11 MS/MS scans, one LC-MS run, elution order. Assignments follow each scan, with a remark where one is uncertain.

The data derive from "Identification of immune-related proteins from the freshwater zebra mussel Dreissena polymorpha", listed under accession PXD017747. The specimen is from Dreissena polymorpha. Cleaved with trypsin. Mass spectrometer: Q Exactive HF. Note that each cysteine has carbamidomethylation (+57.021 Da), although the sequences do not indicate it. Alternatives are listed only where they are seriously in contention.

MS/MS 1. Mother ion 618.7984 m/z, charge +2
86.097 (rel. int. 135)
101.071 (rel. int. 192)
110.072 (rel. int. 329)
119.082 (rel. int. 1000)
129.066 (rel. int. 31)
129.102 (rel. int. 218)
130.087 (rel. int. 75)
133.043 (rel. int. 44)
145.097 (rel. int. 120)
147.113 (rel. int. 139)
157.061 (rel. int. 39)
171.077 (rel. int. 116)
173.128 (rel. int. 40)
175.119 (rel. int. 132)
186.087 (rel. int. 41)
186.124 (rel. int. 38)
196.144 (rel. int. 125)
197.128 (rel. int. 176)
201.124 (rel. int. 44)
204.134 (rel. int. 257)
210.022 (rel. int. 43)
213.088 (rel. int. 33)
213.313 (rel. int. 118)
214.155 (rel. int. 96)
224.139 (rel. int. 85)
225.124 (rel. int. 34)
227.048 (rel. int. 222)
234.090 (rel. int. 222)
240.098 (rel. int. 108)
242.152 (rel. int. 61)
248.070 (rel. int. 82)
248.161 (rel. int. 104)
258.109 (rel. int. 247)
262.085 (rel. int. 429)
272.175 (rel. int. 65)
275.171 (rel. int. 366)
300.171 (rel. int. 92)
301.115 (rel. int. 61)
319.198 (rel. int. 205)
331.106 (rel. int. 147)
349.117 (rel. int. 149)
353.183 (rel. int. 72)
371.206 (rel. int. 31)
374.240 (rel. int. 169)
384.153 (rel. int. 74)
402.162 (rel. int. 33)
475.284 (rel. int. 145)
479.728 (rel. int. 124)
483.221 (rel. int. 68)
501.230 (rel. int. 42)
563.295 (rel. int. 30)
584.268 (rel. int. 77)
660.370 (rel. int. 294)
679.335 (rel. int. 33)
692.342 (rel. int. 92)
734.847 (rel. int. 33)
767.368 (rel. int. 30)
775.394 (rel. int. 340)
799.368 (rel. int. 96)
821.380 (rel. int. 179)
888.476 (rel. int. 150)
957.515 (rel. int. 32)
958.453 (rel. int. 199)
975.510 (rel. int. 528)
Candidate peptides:
- TCSLN[+0.9840]GQTVAGK: 0.99
Chemical formula: C49H85N15O20S
Calculated monoisotopic mass: 1235.5816 Da
Organism: Dreissena polymorpha
Assignments: y10 = 975.51, b2 = 262.09, y3 = 275.17, y8 = 775.39, y7 = 660.37, y2 = 204.13, a2 = 234.09, y1-H2O = 129.10, Q immonium = 101.07, y4 = 374.24, y9 = 888.48, b3 = 349.12, b3-H2O = 331.11, y5 = 475.28, y1 = 147.11, L/I immonium = 86.10, y1-NH3 = 130.09, internal N[+0.9840]GQ = 301.12, C(cam) immonium = 133.04, y2-H2O = 186.12, internal N[+0.9840]GQT = 402.16

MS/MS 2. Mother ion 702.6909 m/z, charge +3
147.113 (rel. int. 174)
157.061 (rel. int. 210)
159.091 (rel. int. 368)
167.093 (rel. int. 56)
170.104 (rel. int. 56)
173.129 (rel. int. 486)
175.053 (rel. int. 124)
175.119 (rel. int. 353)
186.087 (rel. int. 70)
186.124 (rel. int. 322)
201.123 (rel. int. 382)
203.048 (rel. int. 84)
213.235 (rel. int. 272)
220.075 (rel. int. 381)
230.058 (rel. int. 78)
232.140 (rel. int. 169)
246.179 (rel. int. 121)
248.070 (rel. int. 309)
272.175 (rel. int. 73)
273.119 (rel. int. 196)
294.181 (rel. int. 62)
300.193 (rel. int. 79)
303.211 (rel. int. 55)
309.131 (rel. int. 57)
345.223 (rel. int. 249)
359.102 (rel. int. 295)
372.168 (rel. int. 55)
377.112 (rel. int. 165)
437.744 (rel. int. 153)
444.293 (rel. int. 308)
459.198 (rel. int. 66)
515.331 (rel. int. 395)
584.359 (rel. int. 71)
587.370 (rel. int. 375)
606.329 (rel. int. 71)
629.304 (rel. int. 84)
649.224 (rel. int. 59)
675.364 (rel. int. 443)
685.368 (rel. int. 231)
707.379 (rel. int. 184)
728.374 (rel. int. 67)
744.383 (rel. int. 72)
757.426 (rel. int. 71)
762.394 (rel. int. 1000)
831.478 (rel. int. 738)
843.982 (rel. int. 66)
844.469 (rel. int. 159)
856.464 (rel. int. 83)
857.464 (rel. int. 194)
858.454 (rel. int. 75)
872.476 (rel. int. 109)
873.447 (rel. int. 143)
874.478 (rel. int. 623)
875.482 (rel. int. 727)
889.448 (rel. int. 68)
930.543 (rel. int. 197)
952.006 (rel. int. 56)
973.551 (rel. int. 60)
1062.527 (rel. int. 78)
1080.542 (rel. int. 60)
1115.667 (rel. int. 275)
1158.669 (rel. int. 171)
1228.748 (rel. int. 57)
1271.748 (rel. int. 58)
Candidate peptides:
- CSESGQWIGKVPK[+43.0058]CSLVK: 0.85
- something else: 0.15
Chemical formula: C90H148N26O28S2
Calculated monoisotopic mass: 2105.0398 Da
Organism: Dreissena polymorpha
Assignments: y7 = 874.48, a2 = 220.08, W immonium = 159.09, b2 = 248.07, b3-H2O = 359.10, internal SGQ = 273.12, y1 = 147.11, y10 = 1158.67, b3 = 377.11, y7^2+ = 437.74, y2 = 246.18, internal PK[+43.0058]CSL = 629.30, y7-H2O = 856.46, internal SLV = 300.19, b2-H2O = 230.06, y5 = 606.33, internal PK[+43.0058]CSLV = 728.37, internal SGQW = 459.20, y8 = 973.55, b6 = 649.22, y11 = 1271.75, internal GQW = 372.17

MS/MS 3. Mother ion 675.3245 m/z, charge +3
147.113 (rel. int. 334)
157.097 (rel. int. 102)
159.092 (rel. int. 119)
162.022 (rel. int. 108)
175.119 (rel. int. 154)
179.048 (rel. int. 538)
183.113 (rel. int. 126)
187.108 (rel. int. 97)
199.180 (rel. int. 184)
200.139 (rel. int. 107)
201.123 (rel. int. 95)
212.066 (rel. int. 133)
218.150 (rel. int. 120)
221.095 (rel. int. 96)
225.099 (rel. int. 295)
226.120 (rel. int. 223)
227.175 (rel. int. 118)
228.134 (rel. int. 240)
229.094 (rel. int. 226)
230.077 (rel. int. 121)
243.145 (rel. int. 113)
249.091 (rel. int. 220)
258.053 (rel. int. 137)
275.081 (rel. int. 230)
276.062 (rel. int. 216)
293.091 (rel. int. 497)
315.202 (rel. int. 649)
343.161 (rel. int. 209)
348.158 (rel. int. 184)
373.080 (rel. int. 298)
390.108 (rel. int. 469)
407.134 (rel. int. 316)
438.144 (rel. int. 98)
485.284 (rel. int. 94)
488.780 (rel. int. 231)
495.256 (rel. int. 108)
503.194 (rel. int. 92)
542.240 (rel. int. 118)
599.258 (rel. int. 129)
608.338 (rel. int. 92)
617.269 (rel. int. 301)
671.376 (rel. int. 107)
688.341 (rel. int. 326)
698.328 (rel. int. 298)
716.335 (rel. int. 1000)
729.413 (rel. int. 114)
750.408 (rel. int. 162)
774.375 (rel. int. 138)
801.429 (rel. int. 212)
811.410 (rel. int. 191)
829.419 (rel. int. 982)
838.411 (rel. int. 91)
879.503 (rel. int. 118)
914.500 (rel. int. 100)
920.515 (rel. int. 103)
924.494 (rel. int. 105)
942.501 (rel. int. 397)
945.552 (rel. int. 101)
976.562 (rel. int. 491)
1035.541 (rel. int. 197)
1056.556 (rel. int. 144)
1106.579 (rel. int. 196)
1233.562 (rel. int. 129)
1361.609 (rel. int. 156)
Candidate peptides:
- M[+15.9949]TVQTCDRPDLIFDPAK via the M+1 peak: 0.60
- something else: 0.40
Assignments: y3 = 315.20, y1 = 147.11, b2 = 249.09, b3 = 348.16, y13^2+ = 774.38, y2 = 218.15, y2-H2O = 200.14, a2 = 221.10, y2-NH3 = 201.12, y14^2+ = 838.41

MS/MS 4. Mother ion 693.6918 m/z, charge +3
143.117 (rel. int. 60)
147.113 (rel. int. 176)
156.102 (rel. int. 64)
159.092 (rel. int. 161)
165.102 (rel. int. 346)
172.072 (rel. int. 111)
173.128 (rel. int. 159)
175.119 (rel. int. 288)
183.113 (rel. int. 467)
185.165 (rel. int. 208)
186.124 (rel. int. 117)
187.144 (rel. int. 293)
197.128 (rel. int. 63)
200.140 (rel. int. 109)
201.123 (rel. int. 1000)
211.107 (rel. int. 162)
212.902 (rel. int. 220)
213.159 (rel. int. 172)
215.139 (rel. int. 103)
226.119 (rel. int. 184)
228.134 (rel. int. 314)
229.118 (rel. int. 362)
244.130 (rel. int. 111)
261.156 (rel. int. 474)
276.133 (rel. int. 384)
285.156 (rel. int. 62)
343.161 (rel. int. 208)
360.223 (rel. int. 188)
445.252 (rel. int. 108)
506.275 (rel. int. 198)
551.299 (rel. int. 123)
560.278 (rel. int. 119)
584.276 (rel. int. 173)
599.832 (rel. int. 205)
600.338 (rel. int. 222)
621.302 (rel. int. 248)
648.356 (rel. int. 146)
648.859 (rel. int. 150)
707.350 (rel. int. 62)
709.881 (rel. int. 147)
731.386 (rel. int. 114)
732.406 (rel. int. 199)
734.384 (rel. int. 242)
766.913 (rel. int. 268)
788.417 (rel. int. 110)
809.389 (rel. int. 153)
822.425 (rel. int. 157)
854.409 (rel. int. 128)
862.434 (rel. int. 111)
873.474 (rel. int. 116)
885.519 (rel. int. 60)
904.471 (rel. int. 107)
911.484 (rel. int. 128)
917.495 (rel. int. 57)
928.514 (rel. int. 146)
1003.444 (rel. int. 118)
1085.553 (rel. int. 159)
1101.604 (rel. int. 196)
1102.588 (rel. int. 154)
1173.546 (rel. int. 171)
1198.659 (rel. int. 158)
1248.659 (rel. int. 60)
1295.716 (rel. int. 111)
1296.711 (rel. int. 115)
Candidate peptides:
- EVFQNGLDDGMK[+43.0058]KTLVNK: 0.20
- EVFQNGLDDGMKK[+43.0058]TLVNK: 0.15
- something else: 0.65
Localization is not certain.
Assignments for the leading candidate: a2 = 201.12, y2 = 261.16, b2 = 229.12, y3 = 360.22, y1 = 147.11, b2-H2O = 211.11, y13^2+ = 731.39, y2-NH3 = 244.13, y14^2+ = 788.42, internal NGL = 285.16

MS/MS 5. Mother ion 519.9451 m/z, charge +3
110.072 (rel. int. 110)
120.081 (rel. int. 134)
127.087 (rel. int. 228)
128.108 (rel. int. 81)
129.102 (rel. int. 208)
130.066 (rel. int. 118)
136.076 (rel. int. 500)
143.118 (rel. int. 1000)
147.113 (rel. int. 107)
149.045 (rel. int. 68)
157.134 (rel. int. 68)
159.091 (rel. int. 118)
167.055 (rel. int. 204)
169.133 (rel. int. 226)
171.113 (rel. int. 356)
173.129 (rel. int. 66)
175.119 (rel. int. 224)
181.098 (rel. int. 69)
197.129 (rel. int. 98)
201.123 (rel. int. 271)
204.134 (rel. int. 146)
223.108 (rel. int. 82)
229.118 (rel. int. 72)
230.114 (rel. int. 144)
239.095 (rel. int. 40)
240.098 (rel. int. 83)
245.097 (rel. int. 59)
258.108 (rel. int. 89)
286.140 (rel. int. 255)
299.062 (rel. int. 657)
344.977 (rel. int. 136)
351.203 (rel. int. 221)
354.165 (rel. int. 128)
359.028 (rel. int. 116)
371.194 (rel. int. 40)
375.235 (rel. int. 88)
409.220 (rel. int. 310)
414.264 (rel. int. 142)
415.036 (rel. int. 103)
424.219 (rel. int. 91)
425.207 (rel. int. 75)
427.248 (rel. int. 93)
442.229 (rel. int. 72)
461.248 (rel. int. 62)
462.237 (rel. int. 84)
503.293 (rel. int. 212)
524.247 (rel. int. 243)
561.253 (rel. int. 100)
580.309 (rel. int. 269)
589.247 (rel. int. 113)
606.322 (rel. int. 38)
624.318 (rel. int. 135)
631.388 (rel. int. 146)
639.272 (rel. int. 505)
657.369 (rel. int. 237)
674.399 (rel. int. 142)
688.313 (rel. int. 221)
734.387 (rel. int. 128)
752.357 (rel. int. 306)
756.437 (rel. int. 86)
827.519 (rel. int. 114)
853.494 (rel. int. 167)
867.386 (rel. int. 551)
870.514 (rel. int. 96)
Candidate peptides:
- M[+15.9949]PTGWVPVK[+43.0058]QSLR: 0.80
- something else: 0.20
Assignments: y11^2+ = 657.37, y1 = 175.12, b6 = 688.31, y4 = 503.29, y7-NH3 = 853.49, y5 = 674.40, b6-CH4SO = 624.32, W immonium = 159.09, b5 = 589.25, a5 = 561.25, y7 = 870.51, y7-NH3^2+ = 427.25, y3 = 375.24, y6-NH3 = 756.44, b2-CH4SO = 181.10, b2 = 245.10

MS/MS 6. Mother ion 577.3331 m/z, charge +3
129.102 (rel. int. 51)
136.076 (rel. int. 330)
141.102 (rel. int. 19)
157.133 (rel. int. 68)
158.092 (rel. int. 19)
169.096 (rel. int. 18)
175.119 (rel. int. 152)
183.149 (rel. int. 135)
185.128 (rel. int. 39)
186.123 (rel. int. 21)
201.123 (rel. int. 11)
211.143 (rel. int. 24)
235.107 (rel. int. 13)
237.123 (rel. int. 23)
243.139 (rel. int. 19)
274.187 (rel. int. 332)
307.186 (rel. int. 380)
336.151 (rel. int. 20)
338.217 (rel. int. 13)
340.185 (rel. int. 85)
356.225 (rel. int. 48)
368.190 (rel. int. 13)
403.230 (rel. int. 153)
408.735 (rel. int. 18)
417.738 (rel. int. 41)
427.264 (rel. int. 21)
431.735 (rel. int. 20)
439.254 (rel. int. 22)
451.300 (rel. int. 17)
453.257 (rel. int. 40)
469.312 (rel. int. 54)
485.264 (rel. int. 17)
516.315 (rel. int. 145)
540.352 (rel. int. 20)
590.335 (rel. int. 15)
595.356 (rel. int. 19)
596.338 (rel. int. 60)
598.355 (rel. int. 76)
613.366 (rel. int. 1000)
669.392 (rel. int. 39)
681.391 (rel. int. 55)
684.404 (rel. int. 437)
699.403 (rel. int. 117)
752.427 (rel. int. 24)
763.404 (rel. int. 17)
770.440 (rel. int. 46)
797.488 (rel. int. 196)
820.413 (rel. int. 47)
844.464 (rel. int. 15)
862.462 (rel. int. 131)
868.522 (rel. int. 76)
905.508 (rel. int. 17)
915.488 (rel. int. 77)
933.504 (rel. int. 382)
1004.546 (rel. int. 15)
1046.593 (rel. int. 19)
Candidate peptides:
- LGGKLETYAIAPIEVR: 0.75
- something else: 0.25
Assignments: y5 = 613.37, y6 = 684.40, b9 = 933.50, y5^2+ = 307.19, y2 = 274.19, Y immonium = 136.08, y7 = 797.49, y3 = 403.23, y1 = 175.12, y4 = 516.32, internal PI-CO = 183.15, b8 = 862.46, b7 = 699.40, internal PIE = 340.19, b9-H2O = 915.49, b6 = 598.36, y8 = 868.52, internal AI-CO = 157.13, y5-NH3 = 596.34, b7-H2O = 681.39, b5 = 469.31, b4 = 356.23, internal AI = 185.13, internal PI = 211.14, internal PIEV = 439.25, internal GK = 186.12, b8^2+ = 431.74, internal AP-CO = 141.10, b10 = 1046.59, y1-NH3 = 158.09, y5-H2O = 595.36, internal AP = 169.10, b5-H2O = 451.30, a9 = 905.51, b4-H2O = 338.22, internal YA = 235.11

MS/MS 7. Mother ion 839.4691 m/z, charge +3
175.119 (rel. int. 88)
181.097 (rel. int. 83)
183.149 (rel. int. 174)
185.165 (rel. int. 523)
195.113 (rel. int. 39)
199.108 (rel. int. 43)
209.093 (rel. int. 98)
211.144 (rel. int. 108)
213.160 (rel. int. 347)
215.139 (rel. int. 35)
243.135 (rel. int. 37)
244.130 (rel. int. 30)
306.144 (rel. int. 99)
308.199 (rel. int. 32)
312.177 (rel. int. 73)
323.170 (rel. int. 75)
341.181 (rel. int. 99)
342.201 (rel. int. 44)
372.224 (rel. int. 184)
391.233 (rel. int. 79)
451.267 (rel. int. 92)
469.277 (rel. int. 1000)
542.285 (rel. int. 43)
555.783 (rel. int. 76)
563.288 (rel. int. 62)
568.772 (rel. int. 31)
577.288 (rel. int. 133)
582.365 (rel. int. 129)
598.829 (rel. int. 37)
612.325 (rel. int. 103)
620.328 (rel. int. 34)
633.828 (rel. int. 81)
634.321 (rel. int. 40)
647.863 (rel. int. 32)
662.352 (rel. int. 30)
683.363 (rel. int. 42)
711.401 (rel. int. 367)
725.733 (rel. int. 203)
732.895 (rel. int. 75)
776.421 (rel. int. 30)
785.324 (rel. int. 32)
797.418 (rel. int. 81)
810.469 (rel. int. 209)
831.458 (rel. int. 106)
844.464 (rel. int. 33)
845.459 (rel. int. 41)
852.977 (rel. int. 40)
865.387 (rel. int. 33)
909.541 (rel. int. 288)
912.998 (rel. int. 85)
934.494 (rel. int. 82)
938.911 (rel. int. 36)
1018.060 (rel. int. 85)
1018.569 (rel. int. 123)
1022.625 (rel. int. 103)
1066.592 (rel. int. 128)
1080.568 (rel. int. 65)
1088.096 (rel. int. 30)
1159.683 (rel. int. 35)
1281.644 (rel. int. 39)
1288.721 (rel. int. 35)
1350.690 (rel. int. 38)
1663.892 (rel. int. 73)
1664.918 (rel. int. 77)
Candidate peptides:
- VIEPPLYTGSK[+43.0058]EHIVVELPPGAK: 0.85
- something else: 0.15
Chemical formula: C116H186N28O34
Calculated monoisotopic mass: 2515.3686 Da
Organism: Dreissena polymorpha
Assignments: y5 = 469.28, a2 = 185.17, y7 = 711.40, b2 = 213.16, y9 = 909.54, y8 = 810.47, y20^3+ = 725.73, y4 = 372.22, internal PL-CO = 183.15, y6 = 582.37, internal PL = 211.14, y10 = 1022.63, y17^2+ = 934.49, internal PPGA = 323.17, b3 = 342.20, b15-NH3^2+ = 845.46, y16^2+ = 852.98, internal PP = 195.11, internal IE = 243.14, y12 = 1288.72, internal IE-CO = 215.14, y11 = 1159.68, y16-NH3^2+ = 844.46, internal PPL = 308.20, y20^2+ = 1088.10

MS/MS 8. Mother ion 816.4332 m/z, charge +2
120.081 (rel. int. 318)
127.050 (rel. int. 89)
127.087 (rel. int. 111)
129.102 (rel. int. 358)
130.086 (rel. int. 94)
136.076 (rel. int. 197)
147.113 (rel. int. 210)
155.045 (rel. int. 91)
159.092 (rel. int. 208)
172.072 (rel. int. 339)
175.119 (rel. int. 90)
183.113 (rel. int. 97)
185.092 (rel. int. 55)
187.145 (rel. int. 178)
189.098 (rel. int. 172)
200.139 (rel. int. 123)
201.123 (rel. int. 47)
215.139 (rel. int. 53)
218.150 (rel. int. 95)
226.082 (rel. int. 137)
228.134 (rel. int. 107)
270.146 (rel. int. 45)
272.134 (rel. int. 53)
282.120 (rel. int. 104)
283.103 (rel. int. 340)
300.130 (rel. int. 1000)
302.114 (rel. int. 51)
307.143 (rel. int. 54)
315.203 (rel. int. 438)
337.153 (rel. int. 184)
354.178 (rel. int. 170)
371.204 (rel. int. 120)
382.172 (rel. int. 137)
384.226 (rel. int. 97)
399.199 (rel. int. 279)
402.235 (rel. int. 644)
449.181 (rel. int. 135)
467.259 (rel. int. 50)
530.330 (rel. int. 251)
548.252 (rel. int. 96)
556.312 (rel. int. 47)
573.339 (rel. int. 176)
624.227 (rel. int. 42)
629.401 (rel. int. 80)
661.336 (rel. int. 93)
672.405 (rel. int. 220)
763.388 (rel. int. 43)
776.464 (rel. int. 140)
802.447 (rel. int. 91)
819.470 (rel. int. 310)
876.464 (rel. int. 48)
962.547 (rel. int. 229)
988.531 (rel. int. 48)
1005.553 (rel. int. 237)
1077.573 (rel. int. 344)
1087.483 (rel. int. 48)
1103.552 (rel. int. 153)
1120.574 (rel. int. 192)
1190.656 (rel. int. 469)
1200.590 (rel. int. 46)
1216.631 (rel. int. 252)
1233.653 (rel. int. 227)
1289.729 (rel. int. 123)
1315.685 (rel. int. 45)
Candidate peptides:
- GNQVLDWFVK[+43.0058]SPAK: 0.90
Chemical formula: C75H114N20O21
Calculated monoisotopic mass: 1630.8467 Da
Organism: Dreissena polymorpha
Assignments: b3 = 300.13, y4 = 402.24, y3 = 315.20, y1-H2O = 129.10, b3-NH3 = 283.10, b2 = 172.07, F immonium = 120.08, y7 = 819.47, b4 = 399.20, y10-NH3 = 1216.63, y8 = 1005.55, y10 = 1233.65, y6 = 672.41, y1 = 147.11, W immonium = 159.09, y9 = 1120.57, y5 = 573.34, y9-NH3 = 1103.55, b4-NH3 = 382.17, internal DWF = 449.18, y2-H2O = 200.14, a4 = 371.20, internal QV = 228.13, b3-H2O = 282.12, y4-H2O = 384.23, internal DWFV = 548.25, y2 = 218.15, y1-NH3 = 130.09, b2-NH3 = 155.05, y7-NH3 = 802.45, internal SP = 185.09, a3 = 272.13, internal DW = 302.11, y8-NH3 = 988.53, y2-NH3 = 201.12, y5-NH3 = 556.31

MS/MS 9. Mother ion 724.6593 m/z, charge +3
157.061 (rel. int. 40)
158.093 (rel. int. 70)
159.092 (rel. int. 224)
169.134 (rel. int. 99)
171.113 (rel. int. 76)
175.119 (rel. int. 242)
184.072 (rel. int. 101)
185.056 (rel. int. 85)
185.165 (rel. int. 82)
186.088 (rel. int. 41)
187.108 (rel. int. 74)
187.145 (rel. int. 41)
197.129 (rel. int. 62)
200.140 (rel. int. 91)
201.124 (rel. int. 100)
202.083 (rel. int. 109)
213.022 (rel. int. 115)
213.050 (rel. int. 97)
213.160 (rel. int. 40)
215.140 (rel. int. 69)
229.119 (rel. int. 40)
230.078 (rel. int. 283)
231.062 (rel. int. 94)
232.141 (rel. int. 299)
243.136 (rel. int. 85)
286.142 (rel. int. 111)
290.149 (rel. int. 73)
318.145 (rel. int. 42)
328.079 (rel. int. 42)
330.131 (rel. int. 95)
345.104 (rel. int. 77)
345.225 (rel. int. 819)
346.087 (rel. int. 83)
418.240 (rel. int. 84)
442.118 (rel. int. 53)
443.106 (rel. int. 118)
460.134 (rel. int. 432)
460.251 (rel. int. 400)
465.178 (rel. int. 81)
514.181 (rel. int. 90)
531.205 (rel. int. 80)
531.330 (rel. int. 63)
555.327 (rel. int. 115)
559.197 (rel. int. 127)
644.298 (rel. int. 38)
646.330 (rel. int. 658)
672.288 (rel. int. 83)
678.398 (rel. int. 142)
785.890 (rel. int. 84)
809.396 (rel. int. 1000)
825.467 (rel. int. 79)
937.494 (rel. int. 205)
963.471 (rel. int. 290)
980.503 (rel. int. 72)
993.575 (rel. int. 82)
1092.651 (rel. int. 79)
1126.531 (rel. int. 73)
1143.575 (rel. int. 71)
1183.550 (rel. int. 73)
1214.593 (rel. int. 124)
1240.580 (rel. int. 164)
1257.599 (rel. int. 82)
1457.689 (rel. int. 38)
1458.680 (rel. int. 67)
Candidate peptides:
- NDDDVLGDAGGYK[+43.0058]YWDIGR: 0.90
Chemical formula: C94H134N26O34
Calculated monoisotopic mass: 2170.9556 Da
Organism: Dreissena polymorpha
Assignments: y6 = 809.40, y3 = 345.23, y5 = 646.33, b4 = 460.13, y4 = 460.25, y2 = 232.14, y7-NH3 = 963.47, b2 = 230.08, y1 = 175.12, W immonium = 159.09, y10-NH3 = 1240.58, b5 = 559.20, b4-NH3 = 443.11, internal LGD = 286.14, a2 = 202.08, internal DI-CO = 201.12, b2-NH3 = 213.05, internal DDV = 330.13, internal DD = 231.06, b6 = 672.29, internal DDD = 346.09, internal VL-CO = 185.17, y10 = 1257.60, internal YWD = 465.18, a5 = 531.21, b3 = 345.10, internal LG = 171.11, y9-NH3 = 1183.55, y8-NH3 = 1126.53, y7 = 980.50, y8 = 1143.58, y1-NH3 = 158.09, b4-H2O = 442.12, b3-NH3 = 328.08, internal AGG = 186.09, internal VL = 213.16, internal DI = 229.12

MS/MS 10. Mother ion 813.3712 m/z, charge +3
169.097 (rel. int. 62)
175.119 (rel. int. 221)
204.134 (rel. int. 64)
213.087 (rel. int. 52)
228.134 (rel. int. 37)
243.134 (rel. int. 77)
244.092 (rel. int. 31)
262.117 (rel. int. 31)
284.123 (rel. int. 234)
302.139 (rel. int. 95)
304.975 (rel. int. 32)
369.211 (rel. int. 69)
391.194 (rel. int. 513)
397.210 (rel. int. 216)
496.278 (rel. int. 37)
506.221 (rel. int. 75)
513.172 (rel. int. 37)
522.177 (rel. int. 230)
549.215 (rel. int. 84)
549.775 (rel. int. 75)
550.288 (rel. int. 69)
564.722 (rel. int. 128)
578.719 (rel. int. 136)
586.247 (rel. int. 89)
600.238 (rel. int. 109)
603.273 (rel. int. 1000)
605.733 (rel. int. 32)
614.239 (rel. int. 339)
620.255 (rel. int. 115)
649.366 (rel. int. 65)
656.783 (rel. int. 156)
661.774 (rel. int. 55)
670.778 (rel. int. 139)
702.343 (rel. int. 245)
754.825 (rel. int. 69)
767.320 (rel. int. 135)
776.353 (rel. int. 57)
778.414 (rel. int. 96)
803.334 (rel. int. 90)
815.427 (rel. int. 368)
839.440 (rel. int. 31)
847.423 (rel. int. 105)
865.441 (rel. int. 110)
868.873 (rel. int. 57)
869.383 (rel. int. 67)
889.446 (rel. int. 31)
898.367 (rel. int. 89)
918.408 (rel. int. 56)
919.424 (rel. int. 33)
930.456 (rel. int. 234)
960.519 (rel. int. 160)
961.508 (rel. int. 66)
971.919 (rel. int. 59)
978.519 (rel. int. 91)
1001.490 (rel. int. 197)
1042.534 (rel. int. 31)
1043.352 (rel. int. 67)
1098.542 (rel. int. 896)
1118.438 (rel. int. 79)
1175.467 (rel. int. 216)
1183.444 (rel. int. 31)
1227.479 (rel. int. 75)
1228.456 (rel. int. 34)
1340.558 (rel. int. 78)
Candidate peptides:
- GGESDSETIELALPADLVPDSER plus a potassium ion in place of a proton (+37.956 Da), site not determined: 0.90
Organism: Dreissena polymorpha
Assignments: y5 = 603.27, y10 = 1098.54, y3 = 391.19, y7 = 815.43, y6 = 702.34, internal PAD = 284.12, y8 = 930.46, y1 = 175.12, internal LPAD = 397.21, y9 = 1001.49, y5^2+ = 302.14, y5-NH3 = 586.25, b13 = 1340.56, internal IE = 243.13, y4 = 506.22, y10^2+ = 549.78, b12 = 1227.48, b10 = 1043.35, internal PA = 169.10, internal PD = 213.09, internal PADLV = 496.28, b3 = 244.09

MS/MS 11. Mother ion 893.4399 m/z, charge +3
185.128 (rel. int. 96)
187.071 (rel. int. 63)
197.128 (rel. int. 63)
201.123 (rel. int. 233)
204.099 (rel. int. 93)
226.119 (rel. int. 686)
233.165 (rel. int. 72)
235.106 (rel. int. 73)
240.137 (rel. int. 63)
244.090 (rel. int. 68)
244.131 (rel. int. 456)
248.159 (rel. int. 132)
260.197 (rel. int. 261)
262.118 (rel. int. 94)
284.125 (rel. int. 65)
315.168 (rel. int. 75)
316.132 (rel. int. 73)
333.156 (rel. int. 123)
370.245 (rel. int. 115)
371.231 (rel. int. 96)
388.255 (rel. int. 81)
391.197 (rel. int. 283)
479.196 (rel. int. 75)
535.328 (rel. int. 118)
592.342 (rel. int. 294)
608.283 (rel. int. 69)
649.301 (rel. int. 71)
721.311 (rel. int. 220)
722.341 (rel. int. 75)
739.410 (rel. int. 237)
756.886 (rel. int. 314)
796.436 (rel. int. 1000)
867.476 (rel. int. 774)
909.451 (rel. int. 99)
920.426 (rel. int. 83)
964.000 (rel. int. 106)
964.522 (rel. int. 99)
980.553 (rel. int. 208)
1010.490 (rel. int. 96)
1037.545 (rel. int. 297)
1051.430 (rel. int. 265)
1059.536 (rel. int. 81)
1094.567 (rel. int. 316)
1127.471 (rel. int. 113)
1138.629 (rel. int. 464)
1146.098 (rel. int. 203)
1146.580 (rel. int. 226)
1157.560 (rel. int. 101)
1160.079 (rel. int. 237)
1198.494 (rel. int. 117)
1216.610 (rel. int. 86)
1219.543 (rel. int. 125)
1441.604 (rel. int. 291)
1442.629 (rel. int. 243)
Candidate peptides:
- [+43.0058]-SIFSDQDQYAKDVSALAGFGFQLK: 0.90
Chemical formula: C121H180N30O39
Calculated monoisotopic mass: 2677.3024 Da
Organism: Dreissena polymorpha
Assignments: y7 = 796.44, y8 = 867.48, b2-H2O = 226.12, y11 = 1138.63, b2 = 244.13, y5 = 592.34, b12 = 1441.60, b3 = 391.20, y2 = 260.20, y6 = 739.41, b6 = 721.31, y9 = 980.55, internal GFQ = 333.16, y4 = 535.33, b10 = 1198.49, y3-H2O = 370.25, b9 = 1127.47, internal AL = 185.13, y3-NH3 = 371.23, internal GFG = 262.12, y3 = 388.26, internal AKD = 315.17, internal FS = 235.11